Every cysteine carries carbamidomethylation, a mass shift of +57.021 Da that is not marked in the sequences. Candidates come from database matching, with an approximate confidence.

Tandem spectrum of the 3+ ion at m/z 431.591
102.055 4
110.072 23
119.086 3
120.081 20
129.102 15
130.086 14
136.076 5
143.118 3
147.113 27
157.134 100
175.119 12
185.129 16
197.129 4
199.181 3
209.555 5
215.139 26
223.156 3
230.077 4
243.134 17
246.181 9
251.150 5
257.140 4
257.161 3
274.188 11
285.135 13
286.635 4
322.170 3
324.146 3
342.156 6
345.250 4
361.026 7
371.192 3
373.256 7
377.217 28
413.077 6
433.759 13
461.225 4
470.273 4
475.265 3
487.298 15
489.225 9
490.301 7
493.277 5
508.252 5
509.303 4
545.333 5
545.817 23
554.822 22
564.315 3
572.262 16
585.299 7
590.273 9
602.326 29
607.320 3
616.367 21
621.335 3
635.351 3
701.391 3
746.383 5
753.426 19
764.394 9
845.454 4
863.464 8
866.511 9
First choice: AIEILHAAEVVK [99%]
PTMs: none
Molecular formula: C59H101N15O17
Explained intensity: 60%
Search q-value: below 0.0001
Protein match: NAD-reducing hydrogenase HoxS subunit beta (hoxH, P22320)
Residues: 346-357
Peak labels:
imm(E)	102.055
imm(H)	110.072
y1-18	129.102
y1-17	130.086
y1	147.113
a2	157.134
b2	185.129
int(IE-28)	215.139
int(LH-28)	223.156
int(IE)	243.134
y2	246.181
int(LH)	251.150
y3	345.250
int(AAEV)	371.192
y7^2	377.217
y8^2	433.759
y9^2	490.301
int(EILH)	493.277
y5	545.333
y10-18^2	545.817
y10^2	554.822
y6	616.367
y7	753.426
y8	866.511
Probable co-eluting peptide: HFGFTVDNVVR [z=3] - y1 175.119, y2 274.188, b2 285.135, b3 342.156, y3 373.256, y4 487.298, b4 489.225, b5 590.273, y5 602.326, y6 701.391

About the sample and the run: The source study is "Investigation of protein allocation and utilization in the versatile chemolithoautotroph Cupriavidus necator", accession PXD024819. The sample was sourced from Cupriavidus necator H16. Conditions of this sample: strain: H16 (DSM 428); genome: GCA_000009285.2; material: whole cells; setting: chemostat steady state; medium: minimal medium, ammonium limitation (fructose carbon source); dilution rate: 0.20 per hour. The peptides come from proteins digested with trypsin. The instrument was Q Exactive HF, and the fragmentation method was HCD.